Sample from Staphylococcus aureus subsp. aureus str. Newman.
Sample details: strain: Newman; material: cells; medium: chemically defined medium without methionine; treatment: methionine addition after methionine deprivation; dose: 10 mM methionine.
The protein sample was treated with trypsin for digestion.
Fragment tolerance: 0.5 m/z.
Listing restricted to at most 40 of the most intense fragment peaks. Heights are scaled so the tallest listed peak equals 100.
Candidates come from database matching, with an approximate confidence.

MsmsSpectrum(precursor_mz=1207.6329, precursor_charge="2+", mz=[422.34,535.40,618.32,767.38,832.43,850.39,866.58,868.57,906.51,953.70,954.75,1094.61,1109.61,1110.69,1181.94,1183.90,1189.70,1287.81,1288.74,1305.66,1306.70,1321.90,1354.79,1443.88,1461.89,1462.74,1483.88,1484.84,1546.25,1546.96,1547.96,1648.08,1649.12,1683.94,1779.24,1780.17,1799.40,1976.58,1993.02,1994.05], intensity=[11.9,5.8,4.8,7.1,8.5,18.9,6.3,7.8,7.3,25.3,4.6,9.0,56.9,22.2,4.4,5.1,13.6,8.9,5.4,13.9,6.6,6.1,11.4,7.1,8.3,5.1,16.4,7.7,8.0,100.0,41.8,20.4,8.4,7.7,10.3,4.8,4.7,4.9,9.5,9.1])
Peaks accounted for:
ion	m/z
y4	422.34
y5	535.40
b5-H2O	618.32
b6	767.38
b7-H2O	850.39
y8	866.58
b7	868.57
y9	953.70
y9 isotope	954.75
y11	1109.61
y11 isotope	1110.69
b10-NH3	1189.70
b11-H2O	1287.81
b11	1305.66
b11 isotope	1306.70
y13	1321.90
b13-H2O	1443.88
b13	1461.89
b13 isotope	1462.74
y15	1546.96
y15 isotope	1547.96
y16	1648.08
y16 isotope	1649.12
y17	1779.24
y17 isotope	1780.17
b18	1993.02
b18 isotope	1994.05
Peptide: ETYEIMTPQLVGVSTTELPLGK(+8.01)
Estimated probability: 90%
Runners-up: -
Error: -1.2 ppm | Intensity explained: 82% | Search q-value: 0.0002 | Source protein: 2-isopropylmalate synthase (leuA, A6QIQ3) | Protein positions: 309-330 | Protein's organism: Staphylococcus aureus | Residues whose order the peaks leave open: E1-I5, P8-Q9, L10-V11, G12-V13, T15-E17, P19-K22